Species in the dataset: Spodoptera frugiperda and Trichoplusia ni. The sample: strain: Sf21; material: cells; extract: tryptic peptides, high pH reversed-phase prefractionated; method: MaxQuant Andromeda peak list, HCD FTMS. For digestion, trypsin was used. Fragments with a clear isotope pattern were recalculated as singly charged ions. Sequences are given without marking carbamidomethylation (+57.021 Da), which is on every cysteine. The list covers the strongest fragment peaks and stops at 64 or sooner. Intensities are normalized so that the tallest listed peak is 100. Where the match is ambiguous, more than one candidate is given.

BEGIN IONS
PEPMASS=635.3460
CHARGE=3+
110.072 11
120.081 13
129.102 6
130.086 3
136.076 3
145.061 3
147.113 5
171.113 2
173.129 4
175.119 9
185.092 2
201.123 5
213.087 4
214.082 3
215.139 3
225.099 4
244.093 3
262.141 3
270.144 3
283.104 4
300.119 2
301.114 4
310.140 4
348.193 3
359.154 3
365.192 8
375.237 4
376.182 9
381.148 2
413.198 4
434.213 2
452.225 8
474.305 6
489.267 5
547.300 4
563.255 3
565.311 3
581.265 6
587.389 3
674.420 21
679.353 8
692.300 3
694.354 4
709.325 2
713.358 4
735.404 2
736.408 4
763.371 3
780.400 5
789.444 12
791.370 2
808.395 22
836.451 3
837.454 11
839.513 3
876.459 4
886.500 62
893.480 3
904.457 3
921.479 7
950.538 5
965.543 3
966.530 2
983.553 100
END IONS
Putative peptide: VQHSLNELPPDSLVSLR 99%
Modifications: none
Formula: C83H138N24O27
Theoretical neutral mass: 1903.0163 Da
Error: -0.1 ppm
Bonds covered: 13 of 16
Neutral mass: 1903.016 Da
Order not fixed by the main ion series: V1-H3, S15-L16
Peaks accounted for: 175.119 = y1+, 375.237 = y3+, 474.305 = y4+, 587.389 = y5+, 674.420 = y6+, 789.444 = y7+, 886.500 = y8+, 983.553 = y9+, 365.192 = b3+, 452.225 = b4+, 565.311 = b5+, 679.353 = b6+, 808.395 = b7+, 921.479 = b8+, 965.543 = y9-H2O+, 966.530 = y9-NH3+, 434.213 = b4-H2O+, 547.300 = b5-H2O+, 791.370 = b7-NH3+, 904.457 = b8-NH3+, 780.400 = a7+, 893.480 = a8+, 173.129 = int(SL-CO), 185.092 = int(PD-CO), 201.123 = int(SL), 213.087 = int(PD), 225.099 = int(HS), 244.093 = int(NE), 300.119 = int(PDS), 310.140 = int(PPD), 110.072 = immonium H